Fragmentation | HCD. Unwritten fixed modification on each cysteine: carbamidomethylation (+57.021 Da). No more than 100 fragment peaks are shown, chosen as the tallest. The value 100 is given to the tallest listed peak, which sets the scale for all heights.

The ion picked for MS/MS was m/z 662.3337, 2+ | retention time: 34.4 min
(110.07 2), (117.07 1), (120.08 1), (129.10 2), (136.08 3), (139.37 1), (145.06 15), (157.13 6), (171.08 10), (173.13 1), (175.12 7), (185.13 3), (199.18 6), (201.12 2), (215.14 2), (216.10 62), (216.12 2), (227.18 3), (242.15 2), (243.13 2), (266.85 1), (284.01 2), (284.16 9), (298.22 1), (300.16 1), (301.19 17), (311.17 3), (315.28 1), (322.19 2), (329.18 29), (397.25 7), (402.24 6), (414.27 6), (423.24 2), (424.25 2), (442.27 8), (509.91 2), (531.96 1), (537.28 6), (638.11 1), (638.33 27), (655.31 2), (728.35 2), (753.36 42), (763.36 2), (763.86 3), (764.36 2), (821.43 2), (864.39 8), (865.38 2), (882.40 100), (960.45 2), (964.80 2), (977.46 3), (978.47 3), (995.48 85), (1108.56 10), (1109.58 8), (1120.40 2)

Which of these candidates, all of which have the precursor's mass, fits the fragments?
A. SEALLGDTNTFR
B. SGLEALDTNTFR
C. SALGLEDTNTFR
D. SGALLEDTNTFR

D. A count of matched b and y ions gives 6 for A, 7 for B, 10 for C and 13 for D.

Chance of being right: 99%
Assigned peaks:
mz,ion
882.40,y7
995.48,y8
216.10,b3
753.36,y6
329.18,b4
638.33,y5
301.19,a4
145.06,b2
1108.56,y9
442.27,b5
864.39,y7-H2O
175.12,y1
414.27,a5
537.28,y4
157.13,int(AL-CO)
199.18,int(LL-CO)
311.17,b4-H2O
227.18,int(LL)
185.13,int(AL)
322.19,y2
423.24,y3
865.38,y7-NH3
424.25,b5-H2O
242.15,int(GAL)
243.13,int(LE)
215.14,int(LE-CO)
120.08,imm(F)
298.22,int(ALL)
117.07,a2